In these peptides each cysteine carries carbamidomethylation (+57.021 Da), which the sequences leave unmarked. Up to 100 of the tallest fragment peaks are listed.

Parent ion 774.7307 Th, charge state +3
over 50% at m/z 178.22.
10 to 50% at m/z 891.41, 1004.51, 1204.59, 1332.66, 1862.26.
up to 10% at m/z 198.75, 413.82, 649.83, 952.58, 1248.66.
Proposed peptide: VSSDFLDLIQSLLCGQK[GG]ER
Match confidence: about even, 60%
Other contenders: other, about even, 40%
Measured neutral mass: 2321.170 Da
Ions assigned: 891.41 is y(6); 1004.51 is y(7); 1204.59 is y(9); 1332.66 is y(10)

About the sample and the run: Biological source: Homo sapiens. Experimental condition: strain: HEK293T; material: cells; genotype: mysterin RING finger mutant (H4014N) overexpression; extract: K-ε-GG ubiquitin remnant peptide enrichment. Enzyme: trypsin. Fragmentation by HCD; spectra measured on Orbitrap Fusion Lumos.